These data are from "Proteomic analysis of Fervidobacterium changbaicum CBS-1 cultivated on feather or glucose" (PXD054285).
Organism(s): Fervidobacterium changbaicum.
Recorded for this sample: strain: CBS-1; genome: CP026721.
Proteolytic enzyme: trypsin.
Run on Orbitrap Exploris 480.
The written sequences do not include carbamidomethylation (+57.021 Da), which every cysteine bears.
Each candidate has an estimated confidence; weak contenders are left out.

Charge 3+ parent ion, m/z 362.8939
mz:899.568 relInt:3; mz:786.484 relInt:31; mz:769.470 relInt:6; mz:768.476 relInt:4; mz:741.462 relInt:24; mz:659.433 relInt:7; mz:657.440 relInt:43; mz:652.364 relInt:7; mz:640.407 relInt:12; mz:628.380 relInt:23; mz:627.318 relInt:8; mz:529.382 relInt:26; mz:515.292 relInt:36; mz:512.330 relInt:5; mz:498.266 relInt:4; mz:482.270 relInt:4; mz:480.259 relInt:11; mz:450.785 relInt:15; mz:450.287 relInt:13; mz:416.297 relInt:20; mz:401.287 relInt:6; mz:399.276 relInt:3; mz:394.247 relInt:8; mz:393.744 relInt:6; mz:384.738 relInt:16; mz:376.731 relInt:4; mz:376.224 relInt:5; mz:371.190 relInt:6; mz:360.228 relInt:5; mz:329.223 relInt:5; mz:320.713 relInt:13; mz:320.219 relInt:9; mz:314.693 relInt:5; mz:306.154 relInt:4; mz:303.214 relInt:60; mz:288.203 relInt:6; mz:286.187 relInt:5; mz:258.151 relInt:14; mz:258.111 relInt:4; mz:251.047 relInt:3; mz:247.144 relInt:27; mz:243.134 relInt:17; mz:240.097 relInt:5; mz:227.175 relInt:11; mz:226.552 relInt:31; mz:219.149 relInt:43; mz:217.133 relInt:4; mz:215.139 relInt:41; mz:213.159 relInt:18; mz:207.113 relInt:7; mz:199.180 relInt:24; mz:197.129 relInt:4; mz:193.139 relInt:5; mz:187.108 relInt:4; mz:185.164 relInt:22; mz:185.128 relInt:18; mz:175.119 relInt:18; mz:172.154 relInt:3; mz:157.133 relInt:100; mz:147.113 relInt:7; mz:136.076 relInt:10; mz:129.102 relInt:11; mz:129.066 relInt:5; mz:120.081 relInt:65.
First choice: VFVILPDKR 99%
Modified residues: none; Formula: C52H87N13O12; Calculated mass: 1085.6597 Da; Precursor error: +0.1 ppm; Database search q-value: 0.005; Observed mass: 1085.660 Da; Specificity: one end was not made by the enzyme; Order not fixed by the main ion series: V1-F2, P6-D7
Ion assignments: 175.119 [y1] | 303.214 [y2] | 515.292 [y4] | 258.151 [y4^2] | 628.380 [y5] | 314.693 [y5^2] | 741.462 [y6] | 247.144 [b2] | 286.187 [y2-17] | 498.266 [y4-17] | 219.149 [a2] | 360.228 [internal FVI] | 120.081 [imm(F)]